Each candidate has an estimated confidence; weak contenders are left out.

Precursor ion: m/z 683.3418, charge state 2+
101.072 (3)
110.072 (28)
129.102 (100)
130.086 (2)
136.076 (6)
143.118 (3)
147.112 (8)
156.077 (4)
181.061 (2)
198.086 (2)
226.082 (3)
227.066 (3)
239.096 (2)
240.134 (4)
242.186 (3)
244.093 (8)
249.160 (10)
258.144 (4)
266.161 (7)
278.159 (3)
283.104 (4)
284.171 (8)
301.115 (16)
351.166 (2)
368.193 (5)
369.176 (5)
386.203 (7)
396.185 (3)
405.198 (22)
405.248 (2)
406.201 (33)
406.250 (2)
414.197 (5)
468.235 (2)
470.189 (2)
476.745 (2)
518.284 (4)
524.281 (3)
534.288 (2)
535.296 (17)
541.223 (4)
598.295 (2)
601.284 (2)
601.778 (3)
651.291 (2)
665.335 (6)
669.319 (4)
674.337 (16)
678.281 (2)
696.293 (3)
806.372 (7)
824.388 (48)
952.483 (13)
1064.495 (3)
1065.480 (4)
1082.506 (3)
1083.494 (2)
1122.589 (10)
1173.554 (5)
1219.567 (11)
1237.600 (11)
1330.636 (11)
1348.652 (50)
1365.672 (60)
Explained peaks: y1-H2O+ = 129.102; p+ = 1365.672; y7+ = 824.388; H immonium = 110.072; p-H2O++ = 674.337; b3+ = 301.115; y8+ = 952.483; b11+ = 1219.567; y10+ = 1122.589; b2+ = 244.093; y2+ = 284.171; y1+ = 147.112; y7-H2O+ = 806.372; a4+ = 386.203; y2-H2O+ = 266.161; b4+ = 414.197; internal PEENA = 541.223; b10-NH3+ = 1065.480; b3-H2O+ = 283.104; b11-NH3++ = 601.778; b5-H2O+ = 524.281; b2-NH3+ = 227.066; b10+ = 1082.506; b4-H2O+ = 396.185; a1+ = 101.072; b2-H2O+ = 226.082; b10-H2O+ = 1064.495; y5+ = 598.295; y8++ = 476.745; internal PEENAH = 678.281; y1-NH3+ = 130.086; b11-H2O++ = 601.284; y8-NH3++ = 468.235; internal PEEN = 470.189
Shortlist:
1. QDGIKPEENAHK [confident]
PTMs: none
Share of listed intensity explained: 64%
Backbone bonds with an ion: 7 of 11
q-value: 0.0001
Source protein: Neuromodulin (gap43, A0A8M1P7P8)
Protein positions: 23-34
Order not fixed by the main ion series: Q1-D2, P6-E7, E8-A10

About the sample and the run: Source species: Danio rerio. Conditions of this sample: material: larval heads. Digestion protease: trypsin. The instrument used was Q Exactive. These are deconvoluted peaks, so an ion of higher charge, the precursor included, can appear at its 1+ m/z.